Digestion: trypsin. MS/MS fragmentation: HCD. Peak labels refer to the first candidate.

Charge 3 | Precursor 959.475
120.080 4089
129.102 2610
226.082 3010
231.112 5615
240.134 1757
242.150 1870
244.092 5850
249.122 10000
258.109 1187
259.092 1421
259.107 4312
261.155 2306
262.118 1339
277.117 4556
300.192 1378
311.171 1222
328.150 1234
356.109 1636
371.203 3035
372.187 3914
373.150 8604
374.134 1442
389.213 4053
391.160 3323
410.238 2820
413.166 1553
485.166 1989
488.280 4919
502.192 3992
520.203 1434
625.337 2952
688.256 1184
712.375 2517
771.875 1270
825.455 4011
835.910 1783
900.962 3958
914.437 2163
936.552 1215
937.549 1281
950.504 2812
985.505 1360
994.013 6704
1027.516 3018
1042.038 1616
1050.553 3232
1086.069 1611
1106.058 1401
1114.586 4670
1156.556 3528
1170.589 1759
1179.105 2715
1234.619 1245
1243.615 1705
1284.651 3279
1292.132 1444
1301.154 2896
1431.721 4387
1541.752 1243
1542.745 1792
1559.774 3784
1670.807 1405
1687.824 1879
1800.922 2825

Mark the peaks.
261.155 → y2
389.213 → y3
488.280 → y4
625.337 → y5
712.375 → y6
825.455 → y7
1027.516 → y9
1156.556 → y10
1284.651 → y11
1431.721 → y12
1559.774 → y13
1687.824 → y14
1800.922 → y15
900.962 → y15++
950.504 → y16++
994.013 → y17++
1050.553 → y18++
1086.069 → y19++
1114.586 → y20++
1179.105 → y21++
1243.615 → y22++
277.117 → b2
391.160 → b3
520.203 → b4
129.102 → y1-H2O
371.203 → y3-H2O
372.187 → y3-NH3
1541.752 → y13-H2O
1542.745 → y13-NH3
771.875 → y13-NH3++
1670.807 → y14-NH3
835.910 → y14-NH3++
985.505 → y17-NH3++
1042.038 → y18-NH3++
1170.589 → y21-NH3++
1234.619 → y22-H2O++
1292.132 → y23-NH3++
259.107 → b2-H2O
373.150 → b3-H2O
374.134 → b3-NH3
502.192 → b4-H2O
688.256 → b6-H2O
249.122 → a2
226.082 → internal NE-H2O
242.150 → internal LQ
244.092 → internal NE
258.109 → internal EGA
259.092 → internal EE
262.118 → internal FN
300.192 → internal LSV
120.080 → F immonium

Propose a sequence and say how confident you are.
EFNEEGALSVLQQFKESDLSHVQNK
ID confidence: confident, 99%

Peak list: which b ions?
b2, b3 and b4.

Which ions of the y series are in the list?
y2, y3, y4, y5, y6, y7, y9, y10, y11, y12, y13, y14, y15, y16, y17, y18, y19, y20, y21 and y22.